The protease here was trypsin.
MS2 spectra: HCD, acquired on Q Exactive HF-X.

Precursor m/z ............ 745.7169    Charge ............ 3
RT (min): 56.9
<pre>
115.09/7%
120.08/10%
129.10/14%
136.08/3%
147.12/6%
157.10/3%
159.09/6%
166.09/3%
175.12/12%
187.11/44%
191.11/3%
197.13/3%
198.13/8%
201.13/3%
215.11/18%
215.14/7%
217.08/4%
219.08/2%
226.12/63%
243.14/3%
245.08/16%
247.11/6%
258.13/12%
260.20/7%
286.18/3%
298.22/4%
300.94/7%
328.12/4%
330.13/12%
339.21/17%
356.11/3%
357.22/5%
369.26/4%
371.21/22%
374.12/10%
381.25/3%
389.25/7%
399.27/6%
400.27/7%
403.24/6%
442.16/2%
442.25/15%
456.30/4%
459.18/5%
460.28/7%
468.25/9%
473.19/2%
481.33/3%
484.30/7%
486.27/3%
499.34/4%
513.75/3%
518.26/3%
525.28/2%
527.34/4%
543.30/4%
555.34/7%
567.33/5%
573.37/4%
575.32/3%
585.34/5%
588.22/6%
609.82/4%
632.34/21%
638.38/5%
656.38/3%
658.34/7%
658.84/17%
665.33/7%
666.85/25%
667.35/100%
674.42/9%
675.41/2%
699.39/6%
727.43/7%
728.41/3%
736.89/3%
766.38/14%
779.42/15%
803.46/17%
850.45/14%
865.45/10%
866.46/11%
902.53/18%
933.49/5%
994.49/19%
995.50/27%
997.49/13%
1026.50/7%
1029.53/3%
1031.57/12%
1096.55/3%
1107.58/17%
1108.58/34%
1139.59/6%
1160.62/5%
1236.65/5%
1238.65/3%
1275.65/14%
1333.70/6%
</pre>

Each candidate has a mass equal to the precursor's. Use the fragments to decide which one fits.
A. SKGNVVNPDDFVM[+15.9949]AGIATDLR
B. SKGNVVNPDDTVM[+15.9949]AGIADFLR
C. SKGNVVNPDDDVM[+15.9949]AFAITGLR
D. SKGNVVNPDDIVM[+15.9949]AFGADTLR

D
Matched b and y ions: 8 for A, 7 for B, 6 for C and 15 for D.

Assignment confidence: near certain, 99%
Fragment matches: 120.08 (immonium F) | 175.12 (y1) | 198.13 (b2-H2O) | 389.25 (y3) | 486.27 (b5) | 513.75 (b10 2+) | 567.33 (b6-H2O) | 575.32 (y5) | 585.34 (b6) | 632.34 (y6) | 699.39 (b7) | 779.42 (y7) | 850.45 (y8) | 933.49 (y9-CH4SO) | 997.49 (y9) | 1026.50 (b10) | 1096.55 (y10) | 1139.59 (b11) | 1238.65 (b12)
Looks chimeric with: DVDEEVETLAELK, charge 2, m/z 745.37; its peaks: 147.12 (y1) | 215.11 (b2) | 260.20 (y2) | 330.13 (b3) | 459.18 (b4) | 460.28 (y4) | 573.37 (y5) | 588.22 (b5) | 674.42 (y6) | 803.46 (y7) | 902.53 (y8) | 1031.57 (y9) | 1160.62 (y10) | 1275.65 (y11)